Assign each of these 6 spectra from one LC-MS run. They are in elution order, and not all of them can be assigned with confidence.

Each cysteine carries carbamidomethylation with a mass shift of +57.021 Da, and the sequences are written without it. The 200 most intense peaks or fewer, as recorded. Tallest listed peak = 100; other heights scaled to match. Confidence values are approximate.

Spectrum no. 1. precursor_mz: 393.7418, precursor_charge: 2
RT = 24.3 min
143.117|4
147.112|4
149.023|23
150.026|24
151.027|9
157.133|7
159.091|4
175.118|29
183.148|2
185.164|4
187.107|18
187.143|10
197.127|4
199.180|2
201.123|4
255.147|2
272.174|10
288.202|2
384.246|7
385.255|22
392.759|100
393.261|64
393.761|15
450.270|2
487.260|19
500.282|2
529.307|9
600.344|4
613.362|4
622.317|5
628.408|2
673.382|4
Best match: no confident match

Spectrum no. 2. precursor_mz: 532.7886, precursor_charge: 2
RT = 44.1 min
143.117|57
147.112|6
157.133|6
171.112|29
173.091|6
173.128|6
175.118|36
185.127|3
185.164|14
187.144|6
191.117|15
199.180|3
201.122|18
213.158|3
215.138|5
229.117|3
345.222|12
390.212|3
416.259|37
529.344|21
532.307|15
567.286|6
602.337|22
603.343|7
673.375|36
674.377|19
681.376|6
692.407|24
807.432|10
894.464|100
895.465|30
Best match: AVSDYIAGLR, almost certain
Precursor mass error: -3.3 ppm
Assignments:
* 175.118 = y1
* 345.222 = y3
* 416.259 = y4
* 529.344 = y5
* 692.407 = y6
* 807.432 = y7
* 894.464 = y8
* 171.112 = b2
* 143.117 = a2
* 157.133 = int(IA-28)
* 185.127 = int(IA)
* 895.465 = y8 iso1

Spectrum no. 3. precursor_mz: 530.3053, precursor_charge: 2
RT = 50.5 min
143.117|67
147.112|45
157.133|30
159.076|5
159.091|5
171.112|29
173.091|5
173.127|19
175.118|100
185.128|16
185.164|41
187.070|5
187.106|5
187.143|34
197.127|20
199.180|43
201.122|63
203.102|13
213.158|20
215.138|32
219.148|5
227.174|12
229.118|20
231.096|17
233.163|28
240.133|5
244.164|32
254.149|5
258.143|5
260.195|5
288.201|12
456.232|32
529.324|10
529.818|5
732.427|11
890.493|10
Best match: unidentified

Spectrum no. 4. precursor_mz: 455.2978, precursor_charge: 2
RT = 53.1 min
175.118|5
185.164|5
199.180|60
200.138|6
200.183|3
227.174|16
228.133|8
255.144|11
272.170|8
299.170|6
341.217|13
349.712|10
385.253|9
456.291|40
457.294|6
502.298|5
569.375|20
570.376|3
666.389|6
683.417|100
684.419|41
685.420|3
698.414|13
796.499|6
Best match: LINIALPR, highly likely
Precursor mass error: +0.3 ppm
Assignments:
* 175.118 = y1
* 272.170 = y2
* 385.253 = y3
* 569.375 = y5
* 683.417 = y6
* 796.499 = y7
* 227.174 = b2
* 341.217 = b3
* 255.144 = y2-17
* 666.389 = y6-17
* 199.180 = a2
* 200.138 = int(IN-28)
* 228.133 = int(IN)
* 299.170 = int(NIA)
* 200.183 = a2 iso1
* 570.376 = y5 iso1
* 684.419 = y6 iso1
* 685.420 = y6 iso2

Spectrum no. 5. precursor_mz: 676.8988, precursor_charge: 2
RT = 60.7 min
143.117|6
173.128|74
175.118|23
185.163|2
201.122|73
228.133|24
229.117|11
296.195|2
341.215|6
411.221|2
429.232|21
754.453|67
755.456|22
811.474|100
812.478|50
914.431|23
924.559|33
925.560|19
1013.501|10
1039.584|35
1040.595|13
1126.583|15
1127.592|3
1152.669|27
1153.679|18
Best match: TVLDLGPGNVLVR, almost certain
Precursor mass error: +0.5 ppm
Assignments:
* 175.118 = y1
* 754.453 = y7
* 811.474 = y8
* 924.559 = y9
* 1039.584 = y10
* 1152.669 = y11
* 201.122 = b2
* 429.232 = b4
* 296.195 = b3-18
* 411.221 = b4-18
* 173.128 = a2
* 229.117 = int(LD)
* 755.456 = y7 iso1
* 812.478 = y8 iso1
* 925.560 = y9 iso1
* 1040.595 = y10 iso1
* 1153.679 = y11 iso1

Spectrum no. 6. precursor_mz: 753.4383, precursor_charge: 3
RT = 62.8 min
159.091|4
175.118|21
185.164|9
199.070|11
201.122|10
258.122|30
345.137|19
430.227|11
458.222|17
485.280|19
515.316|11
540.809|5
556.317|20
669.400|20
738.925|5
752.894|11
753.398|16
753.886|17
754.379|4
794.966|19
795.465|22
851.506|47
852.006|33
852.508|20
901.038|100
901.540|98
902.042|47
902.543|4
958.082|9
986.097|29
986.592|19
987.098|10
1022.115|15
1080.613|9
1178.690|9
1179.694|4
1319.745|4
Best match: DTAGIVLLRPAAPGTGVIAGGPVR, highly likely
Precursor mass error: +1.1 ppm
Assignments:
* 175.118 = y1
* 485.280 = y5
* 556.317 = y6
* 669.400 = y7
* 1080.613 = y12
* 540.809 = y12(2+)
* 1319.745 = y15
* 794.966 = y17(2+)
* 851.506 = y18(2+)
* 901.038 = y19(2+)
* 986.097 = y21(2+)
* 345.137 = b4
* 458.222 = b5
* 1178.690 = b12
* 199.070 = b2-18
* 430.227 = a5
* 795.465 = y17(2+) iso1
* 852.006 = y18(2+) iso1
* 852.508 = y18(2+) iso2
* 901.540 = y19(2+) iso1
* 902.042 = y19(2+) iso2
* 902.543 = y19(2+) iso3
* 986.592 = y21(2+) iso1
* 987.098 = y21(2+) iso2
* 1179.694 = b12 iso1

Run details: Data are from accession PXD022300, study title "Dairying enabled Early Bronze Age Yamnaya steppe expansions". Peptides were generated by digestion with trypsin. Spectra were acquired on Q Exactive HF.